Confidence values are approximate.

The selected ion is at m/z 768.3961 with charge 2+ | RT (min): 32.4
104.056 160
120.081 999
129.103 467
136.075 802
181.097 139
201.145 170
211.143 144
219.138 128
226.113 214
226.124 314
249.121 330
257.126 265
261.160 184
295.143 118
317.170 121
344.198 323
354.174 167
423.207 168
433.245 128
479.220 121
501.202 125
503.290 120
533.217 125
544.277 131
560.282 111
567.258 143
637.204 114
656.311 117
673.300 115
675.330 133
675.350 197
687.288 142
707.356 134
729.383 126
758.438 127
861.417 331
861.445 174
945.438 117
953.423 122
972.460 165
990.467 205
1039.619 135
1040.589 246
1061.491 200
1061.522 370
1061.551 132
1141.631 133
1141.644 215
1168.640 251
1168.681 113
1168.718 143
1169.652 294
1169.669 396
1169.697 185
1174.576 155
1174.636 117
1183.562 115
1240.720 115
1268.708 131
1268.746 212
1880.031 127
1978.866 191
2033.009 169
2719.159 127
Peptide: LTFLAEWGDRSQL
Est. probability: 0.99
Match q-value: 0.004; From protein: Putative divalent cation/proton antiporter TMEM165 (TMEM165, Q9HC07); Observed mass: 1534.778 Da
Matched peaks: 503.290 = y4+, 675.330 = y6+ +GD, 861.417 = y7+ +W, 990.467 = y8+ +E, 1061.491 = y9+ +A, 1174.576 = y10+ +L, 861.445 = b7+, 972.460 = y8-H2O+, 344.198 = b3-H2O+, 433.245 = internal TFLA, 120.081 = imm F

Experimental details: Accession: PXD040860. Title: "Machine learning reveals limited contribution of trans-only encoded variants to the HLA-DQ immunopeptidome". The biological material was derived from Homo sapiens. Conditions of this sample: run type: fraction series; strain: IHW09004; material: HLA-homozygous B lymphoblastoid cells; medium: RPMI with 15% fetal bovine serum and sodium pyruvate; extract: HLA-DQ-bound peptides (SPVL3 antibody affinity eluate); fraction: RP-HPLC fraction 25. The samples were not digested with a protease. The spectra were recorded on TripleTOF 5600.